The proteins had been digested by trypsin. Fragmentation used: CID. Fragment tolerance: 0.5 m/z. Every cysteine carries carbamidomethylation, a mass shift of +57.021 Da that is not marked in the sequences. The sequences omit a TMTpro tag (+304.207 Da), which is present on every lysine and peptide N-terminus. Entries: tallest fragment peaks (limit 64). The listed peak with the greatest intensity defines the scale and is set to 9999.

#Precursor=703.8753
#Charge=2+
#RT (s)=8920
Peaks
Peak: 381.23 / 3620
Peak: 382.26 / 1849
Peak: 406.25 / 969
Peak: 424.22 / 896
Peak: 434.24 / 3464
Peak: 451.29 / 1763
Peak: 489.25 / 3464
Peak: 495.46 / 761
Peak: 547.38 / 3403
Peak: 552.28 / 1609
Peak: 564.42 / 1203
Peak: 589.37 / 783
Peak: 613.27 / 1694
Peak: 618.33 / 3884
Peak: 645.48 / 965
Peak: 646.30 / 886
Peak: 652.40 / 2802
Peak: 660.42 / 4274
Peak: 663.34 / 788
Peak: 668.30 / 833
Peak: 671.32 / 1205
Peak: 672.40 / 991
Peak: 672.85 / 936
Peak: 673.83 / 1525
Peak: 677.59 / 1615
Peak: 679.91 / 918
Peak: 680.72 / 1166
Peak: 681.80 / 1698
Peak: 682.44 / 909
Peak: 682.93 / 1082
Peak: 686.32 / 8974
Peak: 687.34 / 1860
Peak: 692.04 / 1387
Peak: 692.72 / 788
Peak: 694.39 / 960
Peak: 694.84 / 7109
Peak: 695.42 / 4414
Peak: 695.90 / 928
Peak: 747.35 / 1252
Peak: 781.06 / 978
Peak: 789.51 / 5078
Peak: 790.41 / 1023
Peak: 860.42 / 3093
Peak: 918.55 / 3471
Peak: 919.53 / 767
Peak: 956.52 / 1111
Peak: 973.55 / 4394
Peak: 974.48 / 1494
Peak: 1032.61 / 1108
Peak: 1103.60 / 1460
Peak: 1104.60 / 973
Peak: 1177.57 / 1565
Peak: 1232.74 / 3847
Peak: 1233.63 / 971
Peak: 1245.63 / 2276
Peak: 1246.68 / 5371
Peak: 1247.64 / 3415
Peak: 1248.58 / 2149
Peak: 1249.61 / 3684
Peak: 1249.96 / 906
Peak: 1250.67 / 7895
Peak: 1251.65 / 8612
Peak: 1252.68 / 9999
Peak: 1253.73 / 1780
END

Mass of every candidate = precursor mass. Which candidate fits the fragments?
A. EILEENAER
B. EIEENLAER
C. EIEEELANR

Candidate A.

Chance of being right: 0.99
Peak annotations: y4 = 489.25; y5 +E = 618.33; y6 +E = 747.35; y7 +L = 860.42; y8 +I = 973.55; b1 +E = 434.24; b2 +I = 547.38; b3 +L = 660.42; b4 +E = 789.51; b5 +E = 918.55; b6 +N = 1032.61; b7 +A = 1103.60; b8 +E = 1232.74; y8-NH3 = 956.52; a1 = 406.25; parent-H2O++ = 694.84; b4 iso1 = 790.41; b5 iso1 = 919.53; y8 iso1 = 974.48; b7 iso1 = 1104.60; b8 iso1 = 1233.63